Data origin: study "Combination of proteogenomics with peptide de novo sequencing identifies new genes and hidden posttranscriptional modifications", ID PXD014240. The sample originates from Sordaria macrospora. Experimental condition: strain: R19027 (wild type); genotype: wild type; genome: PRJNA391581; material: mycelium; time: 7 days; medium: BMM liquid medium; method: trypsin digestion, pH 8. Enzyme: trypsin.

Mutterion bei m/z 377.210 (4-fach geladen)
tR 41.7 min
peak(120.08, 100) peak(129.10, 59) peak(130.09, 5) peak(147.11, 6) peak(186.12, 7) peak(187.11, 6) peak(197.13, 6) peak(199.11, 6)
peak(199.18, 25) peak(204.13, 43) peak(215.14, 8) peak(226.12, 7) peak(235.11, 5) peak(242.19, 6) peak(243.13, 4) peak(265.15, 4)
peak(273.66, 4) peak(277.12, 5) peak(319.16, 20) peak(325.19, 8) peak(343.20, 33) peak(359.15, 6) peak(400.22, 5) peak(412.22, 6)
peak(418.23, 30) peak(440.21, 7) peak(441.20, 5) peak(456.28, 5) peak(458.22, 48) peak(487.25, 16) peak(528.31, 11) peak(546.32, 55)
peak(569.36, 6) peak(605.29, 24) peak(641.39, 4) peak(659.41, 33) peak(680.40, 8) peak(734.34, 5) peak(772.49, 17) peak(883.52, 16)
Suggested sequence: KDVDFELIKVDGK [0.99]
Modified residues: none; Chemical formula: C68H112N16O22; Theoretical neutral mass: 1504.8137 Da; Intensity explained: 88%; Bonds covered: 10 of 12; From protein: T-complex protein 1 subunit epsilon (SMACR_06155, A0A8S8ZFU0); Taxon: Sordaria macrospora; Residues whose order the peaks leave open: K1-V3
Assignments: 120.08 is imm(F) | 129.10 is y1-H2O | 546.32 is y5 | 458.22 is b4 | 204.13 is y2 | 343.20 is b3 | 659.41 is y6 | 418.23 is y4 | 605.29 is b5 | 319.16 is y3 | 772.49 is y7 | 883.52 is y8-H2O | 528.31 is y5-H2O | 325.19 is b3-H2O | 215.14 is EL-CO internal | 226.12 is b2-H2O | 186.12 is y2-H2O | 440.21 is b4-H2O | 187.11 is y2-NH3 | 359.15 is b6-NH3++ | 242.19 is IK internal | 147.11 is y1 | 400.22 is y4-H2O | 734.34 is b6 | 277.12 is FE internal | 456.28 is IKVD internal | 441.20 is b4-NH3 | 130.09 is y1-NH3 | 641.39 is y6-H2O | 273.66 is y5++ | 265.15 is y5-NH3++ | 243.13 is EL internal